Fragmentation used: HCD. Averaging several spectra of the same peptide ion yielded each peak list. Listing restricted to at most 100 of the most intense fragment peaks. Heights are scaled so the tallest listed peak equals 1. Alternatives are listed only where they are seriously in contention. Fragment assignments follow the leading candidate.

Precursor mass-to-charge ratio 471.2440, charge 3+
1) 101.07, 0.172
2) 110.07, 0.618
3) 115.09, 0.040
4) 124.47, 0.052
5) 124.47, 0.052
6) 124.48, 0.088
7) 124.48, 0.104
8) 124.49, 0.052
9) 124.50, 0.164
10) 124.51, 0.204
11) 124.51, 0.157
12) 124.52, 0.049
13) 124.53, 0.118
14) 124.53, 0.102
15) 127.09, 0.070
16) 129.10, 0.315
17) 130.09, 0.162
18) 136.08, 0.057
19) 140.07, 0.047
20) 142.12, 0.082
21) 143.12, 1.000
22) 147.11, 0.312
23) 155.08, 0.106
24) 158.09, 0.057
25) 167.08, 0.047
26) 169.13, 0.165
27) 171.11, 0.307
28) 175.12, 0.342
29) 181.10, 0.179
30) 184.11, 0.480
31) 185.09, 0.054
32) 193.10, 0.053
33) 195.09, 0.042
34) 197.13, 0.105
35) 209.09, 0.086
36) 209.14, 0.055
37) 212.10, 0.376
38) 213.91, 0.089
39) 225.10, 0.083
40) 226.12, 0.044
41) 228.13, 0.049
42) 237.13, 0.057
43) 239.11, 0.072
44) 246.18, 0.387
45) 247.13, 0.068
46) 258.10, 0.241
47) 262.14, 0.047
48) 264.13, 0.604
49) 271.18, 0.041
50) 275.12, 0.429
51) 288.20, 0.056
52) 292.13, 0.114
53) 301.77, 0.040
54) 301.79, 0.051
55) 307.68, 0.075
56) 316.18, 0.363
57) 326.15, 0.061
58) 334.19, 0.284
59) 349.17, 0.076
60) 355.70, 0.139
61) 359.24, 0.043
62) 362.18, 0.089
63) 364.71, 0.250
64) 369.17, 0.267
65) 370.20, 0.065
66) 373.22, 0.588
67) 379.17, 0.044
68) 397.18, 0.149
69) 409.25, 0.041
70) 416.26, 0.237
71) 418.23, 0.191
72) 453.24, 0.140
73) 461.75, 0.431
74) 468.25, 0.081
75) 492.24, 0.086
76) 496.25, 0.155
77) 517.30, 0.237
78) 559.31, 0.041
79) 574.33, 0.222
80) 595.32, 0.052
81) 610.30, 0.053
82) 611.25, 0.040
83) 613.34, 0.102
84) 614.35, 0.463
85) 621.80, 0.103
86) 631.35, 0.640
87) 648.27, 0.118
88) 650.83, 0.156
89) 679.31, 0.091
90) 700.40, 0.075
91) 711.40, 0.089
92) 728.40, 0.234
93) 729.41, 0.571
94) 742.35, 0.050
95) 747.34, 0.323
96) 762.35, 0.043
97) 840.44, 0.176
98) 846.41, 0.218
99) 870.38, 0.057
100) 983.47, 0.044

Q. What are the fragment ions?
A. 110.07 H immonium | 614.35 y6 | 246.18 y2 | 129.10 y1-H2O | 147.11 y1 | 517.30 y5 | 418.23 y4 | 130.09 y1-NH3 | 679.31 b7-H2O | 307.68 y6++ | 610.30 b6 | 228.13 b2

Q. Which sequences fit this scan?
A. {"LNSHGTSTPVGDVK": "99%"}

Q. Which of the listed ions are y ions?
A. y1, y2, y4, y5 and y6.

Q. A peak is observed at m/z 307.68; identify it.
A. m/z 307.68 = y6++; the last 6 residues (PVGDVK), charge 2+.

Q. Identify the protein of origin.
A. 3-oxoacyl-[acyl-carrier-protein] synthase 1 (fabB, P0A953), residues 295 to 308.

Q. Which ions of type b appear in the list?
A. b2 and b6.